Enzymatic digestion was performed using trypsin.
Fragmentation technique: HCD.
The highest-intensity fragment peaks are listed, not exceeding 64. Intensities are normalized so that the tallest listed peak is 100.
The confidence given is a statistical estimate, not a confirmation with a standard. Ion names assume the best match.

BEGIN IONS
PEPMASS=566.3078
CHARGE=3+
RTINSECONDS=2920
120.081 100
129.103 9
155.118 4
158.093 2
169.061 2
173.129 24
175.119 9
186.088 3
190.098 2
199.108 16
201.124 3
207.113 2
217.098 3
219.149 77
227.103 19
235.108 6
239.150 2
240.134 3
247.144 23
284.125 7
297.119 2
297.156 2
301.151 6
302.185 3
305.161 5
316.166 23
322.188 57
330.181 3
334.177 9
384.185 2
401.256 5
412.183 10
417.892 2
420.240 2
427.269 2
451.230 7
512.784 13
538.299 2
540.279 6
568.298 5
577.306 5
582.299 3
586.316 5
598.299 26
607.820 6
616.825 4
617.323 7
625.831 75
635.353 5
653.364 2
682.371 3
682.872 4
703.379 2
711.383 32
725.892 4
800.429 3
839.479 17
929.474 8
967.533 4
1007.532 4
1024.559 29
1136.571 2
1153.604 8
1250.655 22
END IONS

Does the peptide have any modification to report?
No, there is none to report.

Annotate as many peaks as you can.
175.119 y(1)+ +R | 322.188 y(2)+ +F | 451.230 y(3)+ +E | 598.299 y(4)+ +F | 711.383 y(5)+ +L | 839.479 y(6)+ +K | 420.240 y(6)++ | 967.533 y(7)+ +Q | 1024.559 y(8)+ +G | 512.784 y(8)++ | 1153.604 y(9)+ +E | 577.306 y(9)++ | 1250.655 y(10)+ +P | 625.831 y(10)++ | 682.371 y(11)++ +I | 725.892 y(12)++ +S | 247.144 b(2)+ +VF | 334.177 b(3)+ +S | 158.093 y(1)-NH3+ | 305.161 y(2)-NH3+ | 1007.532 y(8)-NH3+ | 1136.571 y(9)-NH3+ | 568.298 y(9)-H2O++ | 616.825 y(10)-H2O++ | 617.323 y(10)-NH3++ | 316.166 b(3)-H2O+ | 219.149 a(2)+ | 173.129 int. SI-CO | 186.088 int. GQ | 199.108 int. PE-CO | 201.124 int. SI | 207.113 int. FS-CO | 217.098 int. FS-H2O | 227.103 int. PE | 235.108 int. FS | 284.125 int. PEG | 412.183 int. PEGQ | 427.269 int. GQKL | 540.279 int. PEGQK | 653.364 int. PEGQKL | 120.081 immonium F | 682.872 y(11)++ isotope

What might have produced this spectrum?
VFSIPEGQKLFEFR
Reliability: 99%